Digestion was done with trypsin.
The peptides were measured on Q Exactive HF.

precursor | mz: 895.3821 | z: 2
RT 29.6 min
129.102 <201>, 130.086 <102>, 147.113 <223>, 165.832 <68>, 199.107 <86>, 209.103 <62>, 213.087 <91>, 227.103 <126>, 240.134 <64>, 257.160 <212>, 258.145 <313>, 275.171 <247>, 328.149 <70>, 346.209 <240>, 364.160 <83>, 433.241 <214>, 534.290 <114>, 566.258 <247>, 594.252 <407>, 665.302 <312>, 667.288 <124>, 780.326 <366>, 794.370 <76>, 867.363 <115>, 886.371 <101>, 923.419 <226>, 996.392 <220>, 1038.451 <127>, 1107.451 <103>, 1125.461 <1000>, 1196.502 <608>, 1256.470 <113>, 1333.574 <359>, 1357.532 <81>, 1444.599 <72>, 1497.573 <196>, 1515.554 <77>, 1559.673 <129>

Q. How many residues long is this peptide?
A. Its length is 16 residues.

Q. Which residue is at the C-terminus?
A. K, that is, lysine.

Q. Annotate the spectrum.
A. 129.102 (y1-H2O) | 130.086 (y1-NH3) | 147.113 (y1) | 199.107 (internal-TP) | 209.103 (internal-HA) | 213.087 (b2-H2O) | 227.103 (internal-PE) | 257.160 (y2-H2O) | 258.145 (y2-NH3) | 275.171 (y2) | 328.149 (b3) | 346.209 (y3) | 364.160 (internal-PEH) | 433.241 (y4) | 534.290 (y5) | 566.258 (a5) | 594.252 (b5) | 665.302 (b6) | 667.288 (y12²⁺) | 780.326 (y14²⁺) | 794.370 (y7) | 867.363 (b8) | 886.371 (precursor-H2O²⁺) | 923.419 (y8) | 996.392 (b9) | 1038.451 (y9) | 1107.451 (y10-H2O) | 1125.461 (y10) | 1196.502 (y11) | 1256.470 (b11) | 1333.574 (y12) | 1357.532 (b12) | 1444.599 (y13-H2O) | 1497.573 (b14-H2O) | 1559.673 (y14)

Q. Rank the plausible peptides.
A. [+42.0106]-STPEHASDEEMTSAQK
Confidence: 99%

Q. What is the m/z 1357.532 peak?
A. The signal at m/z 1357.532 is annotated b12: the first 12 residues (STPEHASDEEMT), charge 1+.

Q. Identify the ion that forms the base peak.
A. The signal at m/z 1125.461 corresponds to y10, namely the last 10 residues (SDEEMTSAQK), charge 1+.

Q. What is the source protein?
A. Multidrug transporter (NMQ05_17170, A0ACD4B5H9, Microbacterium maritypicum), residues 2 to 17 (shared; other genes: 1).

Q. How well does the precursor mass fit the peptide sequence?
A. The m/z should be 895.3809 in theory, so the error is +1.4 ppm.